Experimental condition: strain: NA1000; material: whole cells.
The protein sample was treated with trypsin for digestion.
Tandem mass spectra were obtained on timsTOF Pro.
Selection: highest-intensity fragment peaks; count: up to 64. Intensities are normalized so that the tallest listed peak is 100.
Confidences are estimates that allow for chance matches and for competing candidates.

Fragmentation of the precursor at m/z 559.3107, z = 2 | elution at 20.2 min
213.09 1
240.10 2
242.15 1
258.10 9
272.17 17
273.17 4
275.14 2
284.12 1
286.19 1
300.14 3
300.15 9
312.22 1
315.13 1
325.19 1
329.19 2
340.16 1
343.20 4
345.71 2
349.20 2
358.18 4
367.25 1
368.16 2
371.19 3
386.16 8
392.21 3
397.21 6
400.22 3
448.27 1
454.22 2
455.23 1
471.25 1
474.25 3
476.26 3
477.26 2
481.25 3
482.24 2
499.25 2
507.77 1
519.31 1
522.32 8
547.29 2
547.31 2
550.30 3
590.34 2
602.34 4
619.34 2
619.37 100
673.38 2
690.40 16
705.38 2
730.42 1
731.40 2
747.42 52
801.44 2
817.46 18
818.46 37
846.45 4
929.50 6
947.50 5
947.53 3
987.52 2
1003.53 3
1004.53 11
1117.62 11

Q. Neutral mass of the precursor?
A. The value is 1116.607 Da, the product of (m/z − 1.00728) and 2.

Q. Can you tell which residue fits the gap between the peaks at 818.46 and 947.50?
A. Gap: 129.04 | Match: glutamate (E) | Residue mass: 129.04

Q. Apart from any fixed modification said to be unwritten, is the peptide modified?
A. None to report.

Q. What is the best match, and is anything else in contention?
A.
1) LGEAGAPLHPR (confidence 0.99)

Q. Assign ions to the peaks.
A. 272.17 y2+; 522.32 y4+; 619.37 y5+; 690.40 y6+; 345.71 y6++; 747.42 y7+; 818.46 y8+; 947.50 y9+; 474.25 y9++; 1004.53 y10+; 300.15 b3+; 371.19 b4+; 499.25 b6+; 846.45 b9+; 392.21 y3-NH3+; 602.34 y5-NH3+; 673.38 y6-NH3+; 801.44 y8-NH3+; 929.50 y9-H2O+; 481.25 b6-H2O+; 343.20 a4+; 550.30 parent-H2O++; 315.13 internal GEAG

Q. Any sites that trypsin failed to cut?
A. It has none.

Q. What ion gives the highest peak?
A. That's y5+ at m/z 619.37, in other words the last 5 residues (PLHPR), charge 1+.

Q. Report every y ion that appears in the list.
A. y2, y4, y5, y6, y7, y8, y9 and y10.

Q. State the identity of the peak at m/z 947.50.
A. That's y9+ at m/z 947.50, in other words the last 9 residues (EAGAPLHPR), charge 1+.